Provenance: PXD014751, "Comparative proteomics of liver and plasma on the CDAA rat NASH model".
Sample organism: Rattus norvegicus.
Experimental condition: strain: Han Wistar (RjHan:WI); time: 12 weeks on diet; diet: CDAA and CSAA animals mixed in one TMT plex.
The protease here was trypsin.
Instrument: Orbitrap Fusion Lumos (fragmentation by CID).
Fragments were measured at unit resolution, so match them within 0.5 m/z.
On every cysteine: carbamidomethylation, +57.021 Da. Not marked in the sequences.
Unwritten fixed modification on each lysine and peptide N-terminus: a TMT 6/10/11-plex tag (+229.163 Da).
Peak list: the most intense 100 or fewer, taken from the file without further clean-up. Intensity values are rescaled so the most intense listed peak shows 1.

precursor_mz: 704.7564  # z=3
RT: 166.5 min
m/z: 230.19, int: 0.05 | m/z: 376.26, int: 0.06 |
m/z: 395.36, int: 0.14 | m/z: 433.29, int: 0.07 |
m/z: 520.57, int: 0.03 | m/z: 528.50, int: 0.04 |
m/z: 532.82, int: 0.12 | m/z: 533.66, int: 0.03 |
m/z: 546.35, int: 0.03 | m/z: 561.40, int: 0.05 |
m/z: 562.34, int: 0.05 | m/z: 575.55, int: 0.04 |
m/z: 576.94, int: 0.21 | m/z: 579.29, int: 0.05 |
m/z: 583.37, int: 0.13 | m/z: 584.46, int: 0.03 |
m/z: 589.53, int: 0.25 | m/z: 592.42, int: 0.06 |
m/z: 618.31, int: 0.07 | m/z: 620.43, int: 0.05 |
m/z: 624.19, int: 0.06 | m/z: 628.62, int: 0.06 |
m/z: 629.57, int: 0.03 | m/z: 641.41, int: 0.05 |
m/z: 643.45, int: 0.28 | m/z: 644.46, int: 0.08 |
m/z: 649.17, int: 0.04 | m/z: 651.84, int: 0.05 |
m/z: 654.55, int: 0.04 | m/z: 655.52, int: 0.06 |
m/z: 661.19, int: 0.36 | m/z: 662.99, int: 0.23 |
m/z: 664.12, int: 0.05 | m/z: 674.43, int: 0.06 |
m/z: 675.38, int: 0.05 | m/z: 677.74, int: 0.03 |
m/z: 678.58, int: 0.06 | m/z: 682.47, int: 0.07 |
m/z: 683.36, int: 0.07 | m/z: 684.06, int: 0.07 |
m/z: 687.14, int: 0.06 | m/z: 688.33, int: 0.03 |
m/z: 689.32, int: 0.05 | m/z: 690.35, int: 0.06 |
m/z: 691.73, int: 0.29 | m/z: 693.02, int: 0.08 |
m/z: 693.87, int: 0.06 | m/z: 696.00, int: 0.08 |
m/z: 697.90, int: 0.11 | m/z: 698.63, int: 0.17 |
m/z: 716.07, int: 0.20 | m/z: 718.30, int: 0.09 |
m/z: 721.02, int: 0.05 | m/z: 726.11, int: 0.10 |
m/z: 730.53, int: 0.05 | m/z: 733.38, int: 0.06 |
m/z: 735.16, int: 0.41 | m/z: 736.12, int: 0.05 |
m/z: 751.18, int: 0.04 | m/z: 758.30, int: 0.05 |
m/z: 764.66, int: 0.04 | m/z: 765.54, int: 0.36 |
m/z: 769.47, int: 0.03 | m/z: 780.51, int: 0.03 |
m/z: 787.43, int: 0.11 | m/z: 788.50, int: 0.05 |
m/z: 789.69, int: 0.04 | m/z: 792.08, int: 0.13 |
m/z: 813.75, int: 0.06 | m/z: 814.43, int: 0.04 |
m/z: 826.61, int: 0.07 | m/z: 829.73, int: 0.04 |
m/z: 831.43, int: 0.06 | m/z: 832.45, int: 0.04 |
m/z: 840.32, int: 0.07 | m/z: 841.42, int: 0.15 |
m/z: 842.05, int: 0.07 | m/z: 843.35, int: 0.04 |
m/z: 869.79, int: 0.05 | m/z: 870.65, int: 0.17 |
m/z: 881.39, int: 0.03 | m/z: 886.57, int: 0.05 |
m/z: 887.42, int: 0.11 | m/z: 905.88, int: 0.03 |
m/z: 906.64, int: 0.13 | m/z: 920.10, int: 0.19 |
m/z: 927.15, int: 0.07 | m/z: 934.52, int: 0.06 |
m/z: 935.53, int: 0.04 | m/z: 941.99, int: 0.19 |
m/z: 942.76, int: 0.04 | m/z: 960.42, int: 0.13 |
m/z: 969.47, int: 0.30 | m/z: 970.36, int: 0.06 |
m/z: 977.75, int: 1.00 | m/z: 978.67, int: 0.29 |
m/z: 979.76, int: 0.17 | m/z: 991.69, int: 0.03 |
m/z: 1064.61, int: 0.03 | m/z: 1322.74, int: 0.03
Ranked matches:
1. ACQELELKVPLVVR 0.99
Modified residues: only the fixed ones; Molecular formula: C89[13C]8H168N22[15N]2O25S; Calculated monoisotopic mass: 2111.2542 Da; Explained intensity: 24%; Cleavages seen: 10 of 13; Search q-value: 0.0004; Observed mass: 2111.247 Da
Ions assigned:
| m/z | ion |
|---|---|
| 765.54 | b(9)(2+) |
| 969.47 | b(13)(2+) |
| 576.94 | y(8)(2+) |
| 716.07 | b(8)(2+) |
| 920.10 | b(12)(2+) |
| 870.65 | b(11)(2+) |
| 583.37 | y(5) |
| 960.42 | b(6) |
| 906.64 | y(13)(2+) |
| 697.90 | y(10)(2+) |
| 718.30 | b(4) |
| 826.61 | y(12)(2+) |
| 682.47 | y(6) |
| 433.29 | a(2) |
| 831.43 | b(5) |
| 641.41 | y(9)(2+) |
| 832.45 | b(5) iso1 |
| 584.46 | y(5) iso1 |